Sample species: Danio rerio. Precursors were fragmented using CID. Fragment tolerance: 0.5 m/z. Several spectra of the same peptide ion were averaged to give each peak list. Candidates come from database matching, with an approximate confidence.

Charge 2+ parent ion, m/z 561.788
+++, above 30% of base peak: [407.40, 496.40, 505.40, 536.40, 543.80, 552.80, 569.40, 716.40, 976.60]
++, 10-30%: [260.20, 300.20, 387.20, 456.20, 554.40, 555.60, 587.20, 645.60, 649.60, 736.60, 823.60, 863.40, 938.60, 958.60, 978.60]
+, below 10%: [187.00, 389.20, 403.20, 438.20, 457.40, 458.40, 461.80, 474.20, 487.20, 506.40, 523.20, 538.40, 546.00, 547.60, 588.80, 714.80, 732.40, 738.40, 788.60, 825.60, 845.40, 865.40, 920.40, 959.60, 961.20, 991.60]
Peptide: [Acetyl]-AADSSLEFLK
Assignment confidence: 99%
Next best: n/a
PTMs: acetylation on the N-terminus
Elemental formula: C50H79N11O18
Explained intensity: 72%
Bonds covered: 9 of 9
Source protein: Phospholysine phosphohistidine inorganic pyrophosphate phosphatase (lhpp, A5PLK2)
Position in protein: 2-11
Species: Danio rerio
Fragment assignments:
| m/z | ion |
|---|---|
| 260.20 | y2 |
| 300.20 | b3 |
| 387.20 | b4 |
| 389.20 | y3-H2O |
| 407.40 | y3 |
| 456.20 | b5-H2O |
| 457.40 | b5-H2O iso1 |
| 474.20 | b5 |
| 505.40 | y9++ |
| 536.40 | y4 |
| 552.80 | precursor-H2O++ |
| 569.40 | b6-H2O |
| 587.20 | b6 |
| 649.60 | y5 |
| 716.40 | b7 |
| 736.60 | y6 |
| 823.60 | y7 |
| 845.40 | b8-H2O |
| 863.40 | b8 |
| 938.60 | y8 |
| 958.60 | b9-H2O |
| 959.60 | b9-H2O iso1 |
| 976.60 | b9 |
| 991.60 | y9-H2O |